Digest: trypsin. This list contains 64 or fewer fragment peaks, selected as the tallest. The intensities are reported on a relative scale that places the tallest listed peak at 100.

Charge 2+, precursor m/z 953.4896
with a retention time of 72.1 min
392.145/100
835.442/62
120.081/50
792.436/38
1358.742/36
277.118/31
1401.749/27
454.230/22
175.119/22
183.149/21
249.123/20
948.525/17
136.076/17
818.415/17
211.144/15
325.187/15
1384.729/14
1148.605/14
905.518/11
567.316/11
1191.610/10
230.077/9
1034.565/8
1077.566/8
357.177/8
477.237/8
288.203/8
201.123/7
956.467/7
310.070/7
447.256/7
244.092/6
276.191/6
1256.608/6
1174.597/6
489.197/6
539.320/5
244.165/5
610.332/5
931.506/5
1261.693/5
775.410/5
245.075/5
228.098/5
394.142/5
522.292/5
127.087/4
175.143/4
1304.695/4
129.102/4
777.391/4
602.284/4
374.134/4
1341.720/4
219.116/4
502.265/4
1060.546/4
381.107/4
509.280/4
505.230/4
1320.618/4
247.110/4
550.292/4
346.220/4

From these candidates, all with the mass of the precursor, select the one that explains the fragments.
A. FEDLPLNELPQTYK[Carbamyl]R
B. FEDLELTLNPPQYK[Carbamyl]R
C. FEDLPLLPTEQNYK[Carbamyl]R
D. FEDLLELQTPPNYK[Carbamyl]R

A = FEDLPLNELPQTYK[Carbamyl]R. The b and y ions that match come to 14 for A, 7 for B, 10 for C and 7 for D.

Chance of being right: 0.90
Identified fragments:
175.12: y1
346.22: y2
509.28: y3
610.33: y4
835.44: y6
948.53: y7
1077.57: y8
1191.61: y9
1304.70: y10
1401.75: y11
277.12: b2
392.15: b3
505.23: b4
602.28: b5
818.42: y6-NH3
931.51: y7-NH3
1060.55: y8-NH3
1384.73: y11-NH3
374.13: b3-H2O
249.12: a2
477.24: a4
183.15: internal LP-CO
211.14: internal LP
244.09: internal NE
245.08: internal ED
325.19: internal PLN
357.18: internal LNE
454.23: internal PLNE
567.32: internal PLNEL
120.08: imm(F)
136.08: imm(Y)